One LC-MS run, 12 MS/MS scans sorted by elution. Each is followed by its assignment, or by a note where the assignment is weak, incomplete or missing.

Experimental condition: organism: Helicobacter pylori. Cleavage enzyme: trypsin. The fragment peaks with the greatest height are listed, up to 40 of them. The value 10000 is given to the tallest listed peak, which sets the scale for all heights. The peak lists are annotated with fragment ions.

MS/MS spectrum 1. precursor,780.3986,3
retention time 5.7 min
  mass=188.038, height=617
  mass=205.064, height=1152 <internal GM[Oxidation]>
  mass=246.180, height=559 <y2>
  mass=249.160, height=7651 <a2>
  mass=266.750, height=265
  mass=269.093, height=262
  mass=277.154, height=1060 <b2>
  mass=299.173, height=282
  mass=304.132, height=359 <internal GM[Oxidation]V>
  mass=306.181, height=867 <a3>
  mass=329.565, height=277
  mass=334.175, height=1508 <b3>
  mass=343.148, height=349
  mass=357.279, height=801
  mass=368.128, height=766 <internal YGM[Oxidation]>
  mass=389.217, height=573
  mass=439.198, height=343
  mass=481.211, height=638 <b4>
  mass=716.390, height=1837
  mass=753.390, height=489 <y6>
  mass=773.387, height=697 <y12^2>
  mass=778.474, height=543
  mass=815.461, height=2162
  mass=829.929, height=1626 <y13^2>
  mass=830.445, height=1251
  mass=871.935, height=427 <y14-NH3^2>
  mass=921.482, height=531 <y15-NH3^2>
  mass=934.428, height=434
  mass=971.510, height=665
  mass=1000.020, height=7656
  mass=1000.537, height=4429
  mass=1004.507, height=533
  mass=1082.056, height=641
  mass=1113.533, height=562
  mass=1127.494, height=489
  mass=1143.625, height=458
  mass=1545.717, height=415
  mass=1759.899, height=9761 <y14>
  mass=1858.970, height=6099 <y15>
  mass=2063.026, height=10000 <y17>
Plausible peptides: {"LYGM[Oxidation]VTLDQIH[Carbamidomethyl]EIMQTFVK": "about even, 50%", "LYGM[Oxidation]VTLD[Carbamidomethyl]QIHEIMQTFVK": "less likely, 10%", "LYGM[Oxidation]VTLDQIHE[Carbamidomethyl]IMQTFVK": "less likely, 10%", "something else": "less likely, 30%"}

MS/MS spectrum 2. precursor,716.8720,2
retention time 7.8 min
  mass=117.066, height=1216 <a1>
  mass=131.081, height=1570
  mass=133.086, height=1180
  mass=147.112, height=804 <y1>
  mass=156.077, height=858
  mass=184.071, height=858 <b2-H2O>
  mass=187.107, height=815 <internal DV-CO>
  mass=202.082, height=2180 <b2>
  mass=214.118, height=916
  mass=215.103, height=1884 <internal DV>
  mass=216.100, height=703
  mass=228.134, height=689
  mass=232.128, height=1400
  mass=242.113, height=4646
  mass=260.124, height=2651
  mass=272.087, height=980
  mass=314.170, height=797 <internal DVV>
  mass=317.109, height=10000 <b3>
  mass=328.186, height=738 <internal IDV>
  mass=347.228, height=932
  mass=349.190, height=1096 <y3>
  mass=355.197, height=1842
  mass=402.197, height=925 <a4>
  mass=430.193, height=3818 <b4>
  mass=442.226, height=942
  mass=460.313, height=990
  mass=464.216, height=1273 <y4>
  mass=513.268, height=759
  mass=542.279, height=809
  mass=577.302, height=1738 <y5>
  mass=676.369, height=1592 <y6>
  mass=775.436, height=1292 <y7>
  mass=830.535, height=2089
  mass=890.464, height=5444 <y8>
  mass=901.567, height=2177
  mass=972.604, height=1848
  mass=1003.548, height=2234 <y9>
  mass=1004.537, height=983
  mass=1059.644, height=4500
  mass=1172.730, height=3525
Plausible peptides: {"[Carbamidomethyl]-SGDLIDVVLDMAK": "more likely than not, 75%", "something else": "less likely, 25%"}

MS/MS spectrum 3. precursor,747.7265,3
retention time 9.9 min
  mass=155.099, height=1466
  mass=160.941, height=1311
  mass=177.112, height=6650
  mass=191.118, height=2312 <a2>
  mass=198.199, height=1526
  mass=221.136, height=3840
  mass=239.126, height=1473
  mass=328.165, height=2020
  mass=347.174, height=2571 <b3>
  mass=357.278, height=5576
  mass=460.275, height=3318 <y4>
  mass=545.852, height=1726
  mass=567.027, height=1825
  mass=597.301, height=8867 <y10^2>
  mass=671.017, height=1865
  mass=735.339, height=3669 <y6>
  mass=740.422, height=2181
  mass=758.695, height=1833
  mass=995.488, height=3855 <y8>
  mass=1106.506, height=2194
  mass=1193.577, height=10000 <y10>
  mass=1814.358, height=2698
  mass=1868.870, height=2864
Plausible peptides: {"AFQFLGLSALPTFIC[Carbamidomethyl]N[Deamidated]DVVK": "highly likely, 90%"}

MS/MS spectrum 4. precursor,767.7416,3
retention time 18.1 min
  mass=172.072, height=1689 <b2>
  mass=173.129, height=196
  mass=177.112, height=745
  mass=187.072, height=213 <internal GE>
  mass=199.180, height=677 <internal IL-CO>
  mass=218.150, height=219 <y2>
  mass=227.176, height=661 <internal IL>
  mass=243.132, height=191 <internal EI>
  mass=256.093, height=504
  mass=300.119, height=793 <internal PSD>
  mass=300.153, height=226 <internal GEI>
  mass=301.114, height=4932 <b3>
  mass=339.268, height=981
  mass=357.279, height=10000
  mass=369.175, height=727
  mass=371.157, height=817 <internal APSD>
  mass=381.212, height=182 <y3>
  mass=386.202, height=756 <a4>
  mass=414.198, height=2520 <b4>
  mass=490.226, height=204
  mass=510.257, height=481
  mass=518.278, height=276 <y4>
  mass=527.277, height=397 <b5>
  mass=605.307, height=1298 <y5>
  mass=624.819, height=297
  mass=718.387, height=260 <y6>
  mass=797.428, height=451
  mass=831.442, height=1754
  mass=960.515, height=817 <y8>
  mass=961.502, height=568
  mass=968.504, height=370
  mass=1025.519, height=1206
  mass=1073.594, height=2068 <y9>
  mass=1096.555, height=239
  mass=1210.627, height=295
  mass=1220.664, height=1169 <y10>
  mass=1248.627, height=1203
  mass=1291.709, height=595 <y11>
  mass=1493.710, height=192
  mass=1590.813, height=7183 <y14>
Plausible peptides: {"[Carbamidomethyl]-GGEILIAPSDAFLELISHYAK": "more likely than not, 70%", "something else": "less likely, 30%"}

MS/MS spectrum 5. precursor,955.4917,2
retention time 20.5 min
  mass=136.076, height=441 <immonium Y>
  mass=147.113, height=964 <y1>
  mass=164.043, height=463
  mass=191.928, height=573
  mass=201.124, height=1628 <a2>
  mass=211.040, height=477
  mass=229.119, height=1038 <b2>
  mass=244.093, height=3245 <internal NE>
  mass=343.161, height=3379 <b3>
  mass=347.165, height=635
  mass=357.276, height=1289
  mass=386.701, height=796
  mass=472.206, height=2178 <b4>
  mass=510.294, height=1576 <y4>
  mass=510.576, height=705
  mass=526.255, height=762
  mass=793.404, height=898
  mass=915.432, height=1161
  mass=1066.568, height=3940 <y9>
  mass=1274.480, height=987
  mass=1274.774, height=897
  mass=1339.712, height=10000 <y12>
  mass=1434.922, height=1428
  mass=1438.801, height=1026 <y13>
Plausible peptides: {"N[Deamidated]LNEVSSVINDTISYLK": "highly likely, 85%", "something else": "less likely, 15%"}

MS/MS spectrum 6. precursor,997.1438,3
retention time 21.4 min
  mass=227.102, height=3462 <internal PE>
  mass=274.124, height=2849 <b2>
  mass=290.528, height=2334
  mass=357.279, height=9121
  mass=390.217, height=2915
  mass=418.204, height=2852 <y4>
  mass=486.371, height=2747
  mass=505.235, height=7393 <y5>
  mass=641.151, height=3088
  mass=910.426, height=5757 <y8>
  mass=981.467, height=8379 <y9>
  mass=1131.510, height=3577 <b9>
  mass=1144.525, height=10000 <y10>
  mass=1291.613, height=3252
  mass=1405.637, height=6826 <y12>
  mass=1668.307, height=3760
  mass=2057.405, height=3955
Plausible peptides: {"LC[Carbamidomethyl]LEEVC[Carbamidomethyl]LNPELLNFYAYELSGGER selected as M+1": "highly likely, 90%"}

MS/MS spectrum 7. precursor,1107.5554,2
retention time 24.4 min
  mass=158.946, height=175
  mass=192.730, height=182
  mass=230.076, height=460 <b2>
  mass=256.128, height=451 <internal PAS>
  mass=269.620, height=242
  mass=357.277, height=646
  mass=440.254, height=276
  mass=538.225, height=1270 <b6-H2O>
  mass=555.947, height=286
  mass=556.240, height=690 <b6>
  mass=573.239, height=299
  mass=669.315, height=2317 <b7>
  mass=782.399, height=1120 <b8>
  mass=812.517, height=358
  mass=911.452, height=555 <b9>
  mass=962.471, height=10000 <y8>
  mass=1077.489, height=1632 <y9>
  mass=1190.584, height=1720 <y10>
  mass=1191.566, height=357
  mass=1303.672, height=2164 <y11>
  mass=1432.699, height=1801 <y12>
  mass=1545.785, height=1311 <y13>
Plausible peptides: {"[Carbamidomethyl]-GDPASALLEILDPEQNTAFR": "less likely, 35%", "something else": "more likely than not, 65%"}

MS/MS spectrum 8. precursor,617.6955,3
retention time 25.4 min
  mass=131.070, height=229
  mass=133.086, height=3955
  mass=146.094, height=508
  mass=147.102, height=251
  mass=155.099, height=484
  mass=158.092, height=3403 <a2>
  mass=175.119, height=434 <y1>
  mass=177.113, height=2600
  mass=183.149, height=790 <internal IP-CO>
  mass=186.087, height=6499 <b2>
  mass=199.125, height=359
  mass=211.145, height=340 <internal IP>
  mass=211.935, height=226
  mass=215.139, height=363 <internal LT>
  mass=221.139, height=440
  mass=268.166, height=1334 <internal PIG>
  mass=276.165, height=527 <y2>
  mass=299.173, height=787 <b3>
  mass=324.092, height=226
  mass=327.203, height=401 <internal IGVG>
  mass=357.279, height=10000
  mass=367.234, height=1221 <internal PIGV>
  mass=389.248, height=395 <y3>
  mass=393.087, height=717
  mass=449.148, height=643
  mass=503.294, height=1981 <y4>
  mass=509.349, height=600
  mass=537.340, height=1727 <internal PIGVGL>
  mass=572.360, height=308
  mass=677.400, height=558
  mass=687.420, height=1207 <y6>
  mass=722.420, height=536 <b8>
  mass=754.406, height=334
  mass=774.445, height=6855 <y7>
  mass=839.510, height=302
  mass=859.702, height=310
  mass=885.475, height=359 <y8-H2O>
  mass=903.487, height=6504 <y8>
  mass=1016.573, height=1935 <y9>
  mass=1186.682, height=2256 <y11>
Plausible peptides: {"[Carbamidomethyl]-GAIPIGVGLIESAINLTR": "more likely than not, 70%", "something else": "less likely, 30%"}

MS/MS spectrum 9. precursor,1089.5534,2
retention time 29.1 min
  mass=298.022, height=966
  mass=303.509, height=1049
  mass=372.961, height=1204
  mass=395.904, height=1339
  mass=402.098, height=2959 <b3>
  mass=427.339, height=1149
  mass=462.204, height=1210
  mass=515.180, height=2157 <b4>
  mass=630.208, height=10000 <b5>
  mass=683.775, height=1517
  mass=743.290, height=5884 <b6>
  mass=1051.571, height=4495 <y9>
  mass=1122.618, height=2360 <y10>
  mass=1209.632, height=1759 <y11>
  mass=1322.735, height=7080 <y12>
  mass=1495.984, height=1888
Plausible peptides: {"C[Pyro-carbamidomethyl]EELDLIISAPVLLEEHSK": "about even, 40%", "something else": "about even, 60%"}

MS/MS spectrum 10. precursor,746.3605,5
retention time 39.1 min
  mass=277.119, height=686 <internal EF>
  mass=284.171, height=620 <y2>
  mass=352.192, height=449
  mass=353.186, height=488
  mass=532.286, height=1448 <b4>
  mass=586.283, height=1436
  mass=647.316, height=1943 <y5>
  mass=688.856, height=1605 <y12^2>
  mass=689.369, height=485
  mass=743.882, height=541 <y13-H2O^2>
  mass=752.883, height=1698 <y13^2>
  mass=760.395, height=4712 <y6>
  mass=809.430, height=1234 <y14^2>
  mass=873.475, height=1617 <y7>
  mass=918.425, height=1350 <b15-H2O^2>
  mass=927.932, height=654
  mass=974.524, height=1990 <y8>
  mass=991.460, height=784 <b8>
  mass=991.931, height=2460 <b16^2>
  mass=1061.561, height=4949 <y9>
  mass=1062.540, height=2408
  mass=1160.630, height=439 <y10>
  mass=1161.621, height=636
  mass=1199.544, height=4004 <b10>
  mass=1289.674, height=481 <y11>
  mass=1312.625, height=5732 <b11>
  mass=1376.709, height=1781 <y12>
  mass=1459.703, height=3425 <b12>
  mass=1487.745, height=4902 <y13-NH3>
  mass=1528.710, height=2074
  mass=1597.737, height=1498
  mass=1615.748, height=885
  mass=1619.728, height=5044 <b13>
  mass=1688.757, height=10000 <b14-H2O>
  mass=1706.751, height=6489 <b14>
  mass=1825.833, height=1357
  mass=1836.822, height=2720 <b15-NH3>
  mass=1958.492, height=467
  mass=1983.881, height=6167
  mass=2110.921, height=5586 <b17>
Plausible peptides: {"VREFTQDDAHIFC[Carbamidomethyl]SFEQIQSEVSTILDFTHK": "more likely than not, 75%", "something else": "less likely, 25%"}

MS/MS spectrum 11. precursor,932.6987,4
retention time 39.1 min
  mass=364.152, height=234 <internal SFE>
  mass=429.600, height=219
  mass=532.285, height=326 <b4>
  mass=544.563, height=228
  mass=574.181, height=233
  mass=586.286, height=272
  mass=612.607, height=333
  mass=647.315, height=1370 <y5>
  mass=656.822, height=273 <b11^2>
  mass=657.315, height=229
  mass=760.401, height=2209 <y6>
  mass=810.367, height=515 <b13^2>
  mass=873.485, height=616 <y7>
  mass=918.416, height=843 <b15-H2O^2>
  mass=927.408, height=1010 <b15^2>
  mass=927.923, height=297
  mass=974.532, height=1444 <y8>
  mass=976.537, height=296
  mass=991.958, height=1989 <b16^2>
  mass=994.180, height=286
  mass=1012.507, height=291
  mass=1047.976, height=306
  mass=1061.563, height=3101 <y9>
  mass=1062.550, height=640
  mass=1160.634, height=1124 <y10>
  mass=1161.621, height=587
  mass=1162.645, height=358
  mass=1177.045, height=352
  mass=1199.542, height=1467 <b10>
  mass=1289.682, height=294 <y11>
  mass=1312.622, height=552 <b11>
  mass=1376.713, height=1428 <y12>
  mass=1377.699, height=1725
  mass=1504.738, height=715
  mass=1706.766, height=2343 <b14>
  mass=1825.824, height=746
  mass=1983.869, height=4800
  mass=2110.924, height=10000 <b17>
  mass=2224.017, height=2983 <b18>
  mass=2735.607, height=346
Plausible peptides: {"VREFTQDDAHIFC[Carbamidomethyl]SFEQIQSEVSTILDFTHK": "more likely than not, 75%", "something else": "less likely, 25%"}

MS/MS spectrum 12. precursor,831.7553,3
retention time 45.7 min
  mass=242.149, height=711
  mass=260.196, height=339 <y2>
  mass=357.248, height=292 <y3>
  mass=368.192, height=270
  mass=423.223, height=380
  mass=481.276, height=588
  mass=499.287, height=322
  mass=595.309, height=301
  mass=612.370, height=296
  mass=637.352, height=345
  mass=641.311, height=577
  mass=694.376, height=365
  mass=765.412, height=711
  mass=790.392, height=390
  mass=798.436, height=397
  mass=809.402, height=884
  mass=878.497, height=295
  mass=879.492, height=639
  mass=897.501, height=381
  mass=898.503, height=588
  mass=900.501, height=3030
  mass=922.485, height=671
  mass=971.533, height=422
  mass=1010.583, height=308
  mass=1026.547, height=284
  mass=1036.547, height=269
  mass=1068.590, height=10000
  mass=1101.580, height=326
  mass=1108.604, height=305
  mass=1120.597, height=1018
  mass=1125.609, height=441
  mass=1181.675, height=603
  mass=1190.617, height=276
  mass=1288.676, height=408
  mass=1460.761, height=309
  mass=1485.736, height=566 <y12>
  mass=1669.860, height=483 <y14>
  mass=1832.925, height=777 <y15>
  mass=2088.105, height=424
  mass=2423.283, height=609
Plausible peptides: {"FGLDNLYALC[Carbamidomethyl]EEAFHILEPLK selected as M+1": "more likely than not, 75%", "something else": "less likely, 25%"}